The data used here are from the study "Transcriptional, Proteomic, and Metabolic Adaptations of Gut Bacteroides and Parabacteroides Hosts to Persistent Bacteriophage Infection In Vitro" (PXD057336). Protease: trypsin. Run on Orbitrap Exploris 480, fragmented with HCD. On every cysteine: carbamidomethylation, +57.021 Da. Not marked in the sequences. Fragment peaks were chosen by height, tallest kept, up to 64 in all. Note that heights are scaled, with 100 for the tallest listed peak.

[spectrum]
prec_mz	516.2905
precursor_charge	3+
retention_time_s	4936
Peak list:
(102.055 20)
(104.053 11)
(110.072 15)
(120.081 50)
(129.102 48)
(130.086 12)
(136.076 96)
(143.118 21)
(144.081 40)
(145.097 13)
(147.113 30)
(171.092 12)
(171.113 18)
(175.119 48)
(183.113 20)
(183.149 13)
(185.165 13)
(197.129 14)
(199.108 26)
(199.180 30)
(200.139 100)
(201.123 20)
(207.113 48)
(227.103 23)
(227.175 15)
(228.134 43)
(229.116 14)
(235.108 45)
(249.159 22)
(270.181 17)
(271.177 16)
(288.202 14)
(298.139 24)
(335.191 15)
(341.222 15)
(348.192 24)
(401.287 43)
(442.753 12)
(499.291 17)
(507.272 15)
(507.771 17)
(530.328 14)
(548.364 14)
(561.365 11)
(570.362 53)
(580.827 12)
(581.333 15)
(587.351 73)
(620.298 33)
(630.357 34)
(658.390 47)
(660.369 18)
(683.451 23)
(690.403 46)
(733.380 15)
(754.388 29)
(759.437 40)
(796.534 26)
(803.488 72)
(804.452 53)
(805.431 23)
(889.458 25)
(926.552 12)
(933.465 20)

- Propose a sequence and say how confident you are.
  1. VGIIGGAGYTAGELIR | 99%

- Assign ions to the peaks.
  [(136.08, "immonium Y"), (587.35, "y5+"), (175.12, "y1+"), (129.10, "a2+"), (658.39, "y6+"), (228.13, "internal IGG"), (401.29, "y3+"), (759.44, "y7+"), (102.06, "immonium E"), (270.18, "b3+"), (271.18, "y2-NH3+"), (530.33, "y4+"), (288.20, "y2+")]

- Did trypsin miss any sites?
  Missed sites: 0.

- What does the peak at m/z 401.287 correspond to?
  m/z 401.287 is identified as y3+, representing the last 3 residues (LIR), charge 1+.